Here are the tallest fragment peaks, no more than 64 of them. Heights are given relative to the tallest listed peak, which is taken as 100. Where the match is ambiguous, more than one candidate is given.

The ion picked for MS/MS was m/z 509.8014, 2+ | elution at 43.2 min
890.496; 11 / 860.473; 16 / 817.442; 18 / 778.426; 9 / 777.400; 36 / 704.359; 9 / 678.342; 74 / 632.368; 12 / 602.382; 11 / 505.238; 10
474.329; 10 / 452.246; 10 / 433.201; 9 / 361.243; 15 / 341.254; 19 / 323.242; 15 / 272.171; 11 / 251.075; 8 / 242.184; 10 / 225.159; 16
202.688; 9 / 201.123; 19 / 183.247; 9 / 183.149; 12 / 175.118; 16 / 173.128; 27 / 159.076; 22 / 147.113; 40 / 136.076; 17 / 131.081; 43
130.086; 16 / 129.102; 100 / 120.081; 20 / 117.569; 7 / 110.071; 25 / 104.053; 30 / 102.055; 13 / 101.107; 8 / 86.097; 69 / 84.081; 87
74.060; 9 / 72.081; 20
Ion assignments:
147.113 y1
452.246 y4
678.342 y6
777.400 y7
890.496 y8
242.184 b2
341.254 b3
129.102 y1-H2O
130.086 y1-NH3
201.123 y2-NH3
225.159 b2-NH3
323.242 b3-H2O
101.107 a1
72.081 immonium V
84.081 immonium K-NH3
86.097 immonium L/I
102.055 immonium E
120.081 immonium F
Candidate: KLVPESFAK (99%)
Formula: C48H79N11O13
Precursor mass error: +2.3 ppm
Explained intensity: 62%
Protein: Gluconate permease (BATR1942_18020, A0ABM5M2V7)
Protein positions: 199-207
Organism: Bacillus atrophaeus
Measured neutral mass: 1017.588 Da
Order taken from the database: P4-E5, S6-A8
Likely co-fragmented peptide: SAEEQITIK (2+), giving b2 159.076, y3 361.243, y4 474.329, y5 602.382, y7 860.473

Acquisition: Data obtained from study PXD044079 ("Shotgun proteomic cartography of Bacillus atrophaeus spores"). The sample analysed here came from Bacillus atrophaeus ATCC 9372. Proteolysis was carried out with trypsin. The data come from Q Exactive HF.